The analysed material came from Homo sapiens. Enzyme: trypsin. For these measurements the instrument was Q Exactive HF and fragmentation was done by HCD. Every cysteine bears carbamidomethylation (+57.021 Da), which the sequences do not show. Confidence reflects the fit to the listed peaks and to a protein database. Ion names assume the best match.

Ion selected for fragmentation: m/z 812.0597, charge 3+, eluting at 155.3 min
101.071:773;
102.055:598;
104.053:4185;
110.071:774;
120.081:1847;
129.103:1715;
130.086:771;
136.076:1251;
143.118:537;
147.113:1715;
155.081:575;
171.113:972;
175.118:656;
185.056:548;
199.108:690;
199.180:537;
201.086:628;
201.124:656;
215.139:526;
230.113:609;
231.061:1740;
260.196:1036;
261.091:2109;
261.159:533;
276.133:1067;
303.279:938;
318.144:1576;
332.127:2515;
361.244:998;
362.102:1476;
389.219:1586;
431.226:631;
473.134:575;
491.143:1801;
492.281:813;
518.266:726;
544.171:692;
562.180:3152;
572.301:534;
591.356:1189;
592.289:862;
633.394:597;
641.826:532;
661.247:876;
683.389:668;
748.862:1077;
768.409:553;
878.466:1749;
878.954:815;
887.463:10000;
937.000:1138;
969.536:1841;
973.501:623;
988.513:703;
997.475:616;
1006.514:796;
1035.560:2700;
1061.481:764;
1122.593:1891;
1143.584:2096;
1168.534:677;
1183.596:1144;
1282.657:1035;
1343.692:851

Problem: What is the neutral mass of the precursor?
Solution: 2433.157 Da = 3 × (m/z − 1.00728).

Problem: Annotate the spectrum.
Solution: immonium Q at 101.071 | immonium E at 102.055 | immonium M at 104.053 | immonium H at 110.071 | y1-H2O at 129.103 | y1-NH3 at 130.086 | immonium Y at 136.076 | internal AV-CO at 143.118 | y1 at 147.113 | internal PG at 155.081 | internal AV at 171.113 | internal EA at 201.086 | internal LS at 201.124 | internal TL at 215.139 | internal QT at 230.113 | b2 at 231.061 | y2 at 260.196 | internal ME at 261.091 | internal PGY at 318.144 | internal MEA at 332.127 | y3 at 361.244 | b3 at 362.102 | y7++ at 389.219 | y8-NH3++ at 431.226 | b4-H2O at 473.134 | b4 at 491.143 | y4 at 492.281 | b5-H2O at 544.171 | b5 at 562.180 | y10++ at 572.301 | y5 at 591.356 | b6 at 661.247 | y8 at 878.466 | y16-NH3++ at 878.954 | y16++ at 887.463 | y17++ at 937.000 | y9-H2O at 988.513 | y9 at 1006.514 | y10 at 1143.584 | y12 at 1343.692

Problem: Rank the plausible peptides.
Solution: {"DDMEAVPGYLSLHQTADVMTLK": "99%"}

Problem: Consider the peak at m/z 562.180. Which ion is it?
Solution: The peak at m/z 562.180 comes from b5, that is, the first 5 residues (DDMEA), charge 1+.

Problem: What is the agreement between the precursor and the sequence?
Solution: By calculation the m/z is 812.0591, which means an error of +0.7 ppm.

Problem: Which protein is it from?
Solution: Small G protein signaling modulator 1 (SGSM1, Q2NKQ1), residues 269 to 290.

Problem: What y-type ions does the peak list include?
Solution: y1, y2, y3, y4, y5, y7, y8, y9, y10, y12, y16 and y17.